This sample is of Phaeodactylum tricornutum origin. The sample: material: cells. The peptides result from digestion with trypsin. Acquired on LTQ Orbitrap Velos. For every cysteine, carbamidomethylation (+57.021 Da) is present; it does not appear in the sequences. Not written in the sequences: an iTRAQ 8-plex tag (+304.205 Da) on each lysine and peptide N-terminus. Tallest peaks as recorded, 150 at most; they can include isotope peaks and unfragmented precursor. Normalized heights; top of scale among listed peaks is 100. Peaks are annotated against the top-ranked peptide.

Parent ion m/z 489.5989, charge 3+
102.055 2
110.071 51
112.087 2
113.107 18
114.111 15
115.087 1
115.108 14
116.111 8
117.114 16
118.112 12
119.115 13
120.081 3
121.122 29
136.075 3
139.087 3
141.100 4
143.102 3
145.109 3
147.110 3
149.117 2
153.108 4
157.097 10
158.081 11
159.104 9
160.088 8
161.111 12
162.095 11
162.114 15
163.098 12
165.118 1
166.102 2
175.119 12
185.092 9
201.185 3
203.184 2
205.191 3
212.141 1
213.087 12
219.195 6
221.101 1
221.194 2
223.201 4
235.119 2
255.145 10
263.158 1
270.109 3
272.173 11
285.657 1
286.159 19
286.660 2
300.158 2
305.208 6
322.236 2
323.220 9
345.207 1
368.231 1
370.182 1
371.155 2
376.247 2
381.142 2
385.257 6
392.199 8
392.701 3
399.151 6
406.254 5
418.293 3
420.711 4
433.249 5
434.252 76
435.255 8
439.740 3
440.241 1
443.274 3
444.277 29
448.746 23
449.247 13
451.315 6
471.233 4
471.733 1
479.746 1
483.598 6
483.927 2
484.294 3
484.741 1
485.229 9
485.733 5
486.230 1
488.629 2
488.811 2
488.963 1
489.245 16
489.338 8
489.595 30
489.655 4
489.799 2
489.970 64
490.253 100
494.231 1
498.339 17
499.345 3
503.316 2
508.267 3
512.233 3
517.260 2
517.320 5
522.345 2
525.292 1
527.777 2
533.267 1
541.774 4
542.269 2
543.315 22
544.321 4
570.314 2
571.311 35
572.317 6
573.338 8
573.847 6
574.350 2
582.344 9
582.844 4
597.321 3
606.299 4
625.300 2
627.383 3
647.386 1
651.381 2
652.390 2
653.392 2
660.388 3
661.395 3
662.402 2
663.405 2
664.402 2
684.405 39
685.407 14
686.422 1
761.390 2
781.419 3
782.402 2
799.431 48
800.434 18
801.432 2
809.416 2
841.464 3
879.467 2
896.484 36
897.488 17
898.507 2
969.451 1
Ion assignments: y1 +R at 175.12, y2 +P at 272.17, y3 +L at 385.26, y4 +L at 498.34, y5 +E at 627.38, y6 +G at 684.41, y7 +D at 799.43, y8 +P at 896.48, y8^2+ at 448.75, b1 +E at 434.25, b2 +H at 571.31, b2^2+ at 286.16, b4^2+ +PD at 392.20, b5^2+ +G at 420.71, b6 +E at 969.45, b6^2+ at 485.23, b7^2+ +L at 541.77, y2-NH3 at 255.15, y3-NH3 at 368.23, y7-H2O at 781.42, y7-NH3 at 782.40, y8-NH3 at 879.47, y8-H2O^2+ at 439.74, y9-H2O^2+ at 508.27, a2 at 543.32, parent-H2O^3+ at 483.60, PD-CO internal at 185.09, PD internal at 213.09, HP internal at 235.12, PDG internal at 270.11, GEL internal at 300.16, PDGE internal at 399.15, PDGEL internal at 512.23, E immonium at 102.06, H immonium at 110.07, R-NH3 immonium at 112.09, tag reporter at 113.11, tag reporter at 114.11, tag reporter at 115.11, tag reporter at 116.11, tag reporter at 117.11, tag reporter at 118.11, tag reporter at 119.12, tag reporter at 121.12, b2^2+ 13C at 286.66, b4^2+ 13C at 392.70, b1 13C at 435.26, y8-H2O^2+ 13C at 440.24, y8^2+ 13C at 449.25, b6^2+ 13C at 485.73, b6^2+ 13C2 at 486.23, y4 13C at 499.35, a2 13C at 544.32, b2 13C at 572.32, y6 13C at 685.41, y7 13C at 800.43, y7 13C2 at 801.43, y8 13C at 897.49
What it could be:
- EHPDGELLPR 0.99
Modified residues: only the fixed ones; Molecular formula: C57[13C]7H103N18[15N]O20; Monoisotopic mass: 1465.7832 Da; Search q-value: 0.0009; Protein: Uncharacterized protein (PHATRDRAFT_38174, B7G553); Protein positions: 700-709; Order taken from the database: none